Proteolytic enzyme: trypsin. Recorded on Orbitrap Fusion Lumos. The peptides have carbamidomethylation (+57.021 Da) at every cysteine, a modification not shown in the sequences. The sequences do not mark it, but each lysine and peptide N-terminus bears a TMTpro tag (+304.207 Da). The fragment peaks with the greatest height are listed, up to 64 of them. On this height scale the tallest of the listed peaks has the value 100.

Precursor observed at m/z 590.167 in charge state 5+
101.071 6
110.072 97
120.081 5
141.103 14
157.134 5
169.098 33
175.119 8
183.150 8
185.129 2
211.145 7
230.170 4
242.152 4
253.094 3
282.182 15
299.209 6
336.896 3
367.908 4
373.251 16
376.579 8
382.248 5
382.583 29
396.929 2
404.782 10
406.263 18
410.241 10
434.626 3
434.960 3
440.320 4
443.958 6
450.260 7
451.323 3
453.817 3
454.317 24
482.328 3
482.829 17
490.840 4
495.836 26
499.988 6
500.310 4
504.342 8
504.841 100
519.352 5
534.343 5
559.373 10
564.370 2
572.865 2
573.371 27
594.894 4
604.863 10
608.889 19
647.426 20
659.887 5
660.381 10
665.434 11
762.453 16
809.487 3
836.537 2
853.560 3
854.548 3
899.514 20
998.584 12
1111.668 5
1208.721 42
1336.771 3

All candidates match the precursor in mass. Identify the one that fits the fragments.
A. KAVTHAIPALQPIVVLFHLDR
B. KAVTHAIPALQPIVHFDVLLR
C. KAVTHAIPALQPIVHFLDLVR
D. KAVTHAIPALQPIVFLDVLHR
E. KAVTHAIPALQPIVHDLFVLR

Select E (KAVTHAIPALQPIVHDLFVLR).

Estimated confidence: 99%
Peak labels: 175.119 y1, 534.343 y4, 647.426 y5, 762.453 y6, 899.514 y7, 450.260 y7 2+, 998.584 y8, 1111.668 y9, 1208.721 y10, 604.863 y10 2+, 1336.771 y11, 809.487 y14 2+, 404.782 b2 2+, 454.317 b3 2+, 504.841 b4 2+, 573.371 b5 2+, 382.583 b5 3+, 608.889 b6 2+, 406.263 b6 3+, 665.434 b7 2+, 443.958 b7 3+, 499.988 b9 3+, 659.887 y11-H2O 2+, 660.381 y11-NH3 2+, 495.836 b4-H2O 2+, 564.370 b5-H2O 2+, 141.103 internal PA-CO, 157.134 internal AI-CO, 169.098 internal PA, 183.150 internal IP-CO, 185.129 internal AI, 211.145 internal IP, 242.152 internal LQ, 253.094 internal HD, 282.182 internal AIP, 410.241 internal PALQ, 101.071 immonium Q, 110.072 immonium H, 120.081 immonium F